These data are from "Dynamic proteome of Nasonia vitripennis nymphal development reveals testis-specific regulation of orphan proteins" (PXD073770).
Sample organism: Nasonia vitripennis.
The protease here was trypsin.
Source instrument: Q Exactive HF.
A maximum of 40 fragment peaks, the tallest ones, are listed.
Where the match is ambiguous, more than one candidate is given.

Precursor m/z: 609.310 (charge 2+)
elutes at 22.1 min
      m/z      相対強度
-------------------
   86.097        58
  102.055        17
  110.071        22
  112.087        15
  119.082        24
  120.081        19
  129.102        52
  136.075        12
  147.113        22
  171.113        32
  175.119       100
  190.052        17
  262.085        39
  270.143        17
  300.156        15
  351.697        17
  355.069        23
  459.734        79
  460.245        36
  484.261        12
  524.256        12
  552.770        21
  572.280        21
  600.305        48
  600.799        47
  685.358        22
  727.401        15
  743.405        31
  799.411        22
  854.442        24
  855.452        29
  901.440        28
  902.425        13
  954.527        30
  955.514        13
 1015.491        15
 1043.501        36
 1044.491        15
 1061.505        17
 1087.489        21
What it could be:
1. LGESEIERER | 99%
Modifications: none
Matched intensity: 53%
Cleavages seen: 5 of 9
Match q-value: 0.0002
From protein: Mitochondrial-processing peptidase subunit beta (100115333, A0A7M6UG10)
Location: 153-162
Taxon: Nasonia vitripennis
Observed mass: 1216.605 Da
Residues whose order the peaks leave open: S4-E5, I6-E9
Fragment matches:
m/z 86.097: imm. L/I
m/z 102.055: imm. E
m/z 112.087: imm. R-NH3
m/z 171.113: b2
m/z 175.119: y1
m/z 300.156: b3
m/z 351.697: y5^2
m/z 459.734: y7^2
m/z 524.256: y8^2
m/z 552.770: y9^2
m/z 572.280: y4-NH3
m/z 600.305: parent-H2O^2
m/z 600.799: parent-NH3^2
m/z 685.358: y5-NH3
m/z 901.440: y7-NH3
m/z 1043.501: b9
m/z 1087.489: y9-NH3